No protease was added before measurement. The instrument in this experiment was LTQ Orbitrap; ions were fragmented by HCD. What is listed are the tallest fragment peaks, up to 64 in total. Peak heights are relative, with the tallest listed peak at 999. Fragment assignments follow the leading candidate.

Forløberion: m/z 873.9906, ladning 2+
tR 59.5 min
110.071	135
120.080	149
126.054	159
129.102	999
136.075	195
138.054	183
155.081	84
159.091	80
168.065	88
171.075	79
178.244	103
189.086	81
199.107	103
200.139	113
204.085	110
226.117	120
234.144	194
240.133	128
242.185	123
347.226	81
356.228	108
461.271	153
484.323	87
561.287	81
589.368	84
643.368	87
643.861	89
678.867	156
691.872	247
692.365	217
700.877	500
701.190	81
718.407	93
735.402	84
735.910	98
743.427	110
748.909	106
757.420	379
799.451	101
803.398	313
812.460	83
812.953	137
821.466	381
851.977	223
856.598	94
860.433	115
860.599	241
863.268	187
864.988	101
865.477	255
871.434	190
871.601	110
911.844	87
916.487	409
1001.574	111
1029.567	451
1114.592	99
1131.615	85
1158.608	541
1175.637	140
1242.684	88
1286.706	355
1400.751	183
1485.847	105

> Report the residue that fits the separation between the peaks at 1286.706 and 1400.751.
Spacing 114.045 -> asparagine (N), residue mass 114.043.

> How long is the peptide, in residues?
Its length is 15 residues.

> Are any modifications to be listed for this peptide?
No, there is none to report.

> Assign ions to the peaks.
234.14 -> y_2 +KS | 347.23 -> y_3 +L | 461.27 -> y_4 +N | 589.37 -> y_5 +K | 718.41 -> y_6 +E | 199.11 -> b_2 +TP | 803.40 -> b_7 | 916.49 -> b_8 +I | 1029.57 -> b_9 +I | 1158.61 -> b_10 +E | 1286.71 -> b_11 +K | 643.86 -> b_11(2+) | 1400.75 -> b_12 +N | 700.88 -> b_12(2+) | 757.42 -> b_13(2+) +L | 821.47 -> b_14(2+) +K | 691.87 -> b_12-H2O(2+) | 692.37 -> b_12-NH3(2+) | 748.91 -> b_13-NH3(2+) | 812.46 -> b_14-H2O(2+) | 812.95 -> b_14-NH3(2+) | 1001.57 -> a_9 | 864.99 -> precursor-H2O(2+) | 865.48 -> precursor-NH3(2+) | 242.19 -> int LK | 356.23 -> int KNL | 484.32 -> int KNLK | 120.08 -> imm. F

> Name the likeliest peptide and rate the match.
#1 TPTRFAEIIEKNLKS, 99%

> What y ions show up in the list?
y2, y3, y4, y5 and y6.

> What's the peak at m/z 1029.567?
At m/z 1029.567 the ion is b_9, which denotes the first 9 residues (TPTRFAEII), charge 1+.

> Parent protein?
Cytosol aminopeptidase (LAP3, P28838), residues 211 to 225.